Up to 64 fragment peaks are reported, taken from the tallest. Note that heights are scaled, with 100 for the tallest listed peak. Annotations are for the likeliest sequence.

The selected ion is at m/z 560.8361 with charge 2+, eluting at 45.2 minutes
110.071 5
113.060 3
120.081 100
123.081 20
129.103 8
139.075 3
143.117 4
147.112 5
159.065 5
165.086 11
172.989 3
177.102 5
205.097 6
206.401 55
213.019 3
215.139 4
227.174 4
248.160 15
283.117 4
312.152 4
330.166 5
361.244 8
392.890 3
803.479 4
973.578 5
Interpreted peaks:
y1: 147.112
y2: 248.160
y3: 361.244
y7: 803.479
y9: 973.578
b2: 205.097
y1-H2O: 129.103
a2: 177.102
TL internal: 215.139
LI internal: 227.174
LDT-H2O internal: 312.152
LDT internal: 330.166
imm(F): 120.081
Best hit: FGLDTLIITK
Chance of being right: 99%
Other candidates: n/a
Formula: C53H89N11O15
Calculated mass: 1119.6540 Da
Cleavages seen: 6 of 9
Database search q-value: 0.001
Precursor neutral mass: 1119.658 Da
Stretches of unproven order: D4-I7

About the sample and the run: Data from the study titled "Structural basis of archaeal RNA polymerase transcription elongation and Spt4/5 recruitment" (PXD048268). The sample analysed here came from Pyrococcus furiosus. His-tag pulldown on MagneHis beads from lysed cells, acetone precipitation, SDS-PAGE with 23 gel slices, in-gel trypsin digestion, C18 nanoLC, Q Exactive HF DDA Top30; Mascot-merged results per lane. The sample: strain: HisOnly; material: His-tag affinity eluate from cell lysate; genotype: plasmid expressing 6xHis-tag only; treatment: pulldown bait: His-tag only (control); time: 12 hours growth; medium: half-strength SME with yeast extract, peptone, pyruvate; setting: 95 °C, anaerobic. For digestion, trypsin was used. The instrument was Q Exactive HF.